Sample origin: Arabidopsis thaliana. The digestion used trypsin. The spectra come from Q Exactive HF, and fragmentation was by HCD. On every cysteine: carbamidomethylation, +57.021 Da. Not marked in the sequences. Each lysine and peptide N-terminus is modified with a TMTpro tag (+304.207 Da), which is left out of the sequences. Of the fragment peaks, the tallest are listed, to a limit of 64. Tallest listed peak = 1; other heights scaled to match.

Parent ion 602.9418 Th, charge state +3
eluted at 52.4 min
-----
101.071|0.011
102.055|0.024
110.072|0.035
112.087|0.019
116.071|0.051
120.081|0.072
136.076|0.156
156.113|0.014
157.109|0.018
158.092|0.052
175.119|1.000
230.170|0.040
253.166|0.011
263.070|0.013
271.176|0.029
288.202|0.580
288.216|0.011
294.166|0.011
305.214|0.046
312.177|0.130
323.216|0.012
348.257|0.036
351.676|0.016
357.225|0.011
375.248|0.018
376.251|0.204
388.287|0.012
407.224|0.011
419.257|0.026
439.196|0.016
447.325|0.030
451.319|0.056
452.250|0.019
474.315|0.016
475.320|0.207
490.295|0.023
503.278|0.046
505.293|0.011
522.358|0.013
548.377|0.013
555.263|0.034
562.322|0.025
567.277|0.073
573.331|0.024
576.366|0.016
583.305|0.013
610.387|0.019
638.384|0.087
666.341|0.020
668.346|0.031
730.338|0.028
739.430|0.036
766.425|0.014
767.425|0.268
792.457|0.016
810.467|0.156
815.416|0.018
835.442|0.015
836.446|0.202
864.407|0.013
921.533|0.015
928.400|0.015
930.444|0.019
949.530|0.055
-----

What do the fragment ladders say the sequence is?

Neutral mass 1805.804 Da (precursor m/z 602.9418, 3+).

y ions in order from the C-terminus, measured from water plus a proton (19.018):
y1 175.119: +156.101 = R
y2 312.177: +137.058 = H
y4 555.263: +243.086 = maybe D + Q, or E + N, or G + W; order not shown
y5 668.346: +113.083 = L/I
y6 815.416: +147.070 = F
y7 930.444: +115.028 = D
Step from the last y ion to MH+: 876.37 = a gap that this step does not resolve

b-ion ladder, read starting at the N-terminus, from a single proton (1.007):
b1 452.250: +451.243 = M(+15.99) with the terminal +304.21
b2 567.277: +115.027 = D
b3 730.338: +163.061 = Y

Joining the ladders at b 730.338 and y 930.444: 147.04 = M(+15.99)

From these steps alone: M(ox)DYM(ox)DFL(243.086 Da)HR. Any L could be I.

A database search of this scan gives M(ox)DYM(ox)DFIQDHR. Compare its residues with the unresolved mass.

243.086 Da is QD, whose residues add up to 243.086.
Calculated mass 1805.804 Da; observed 1805.804 Da.

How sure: confident
Fragment ions:
175.119 y1
136.076 immonium Y
312.177 y2
567.277 b2
120.081 immonium F
158.092 y1-NH3
503.278 b2-CH4SO
305.214 intact tag
110.072 immonium H
555.263 y4
668.346 y5
730.338 b3
666.341 b3-CH4SO
930.444 y7
112.087 immonium R-NH3
452.250 b1
157.109 y1-H2O
815.416 y6
928.400 b5-CH4SO
101.071 immonium Q
294.166 y2-H2O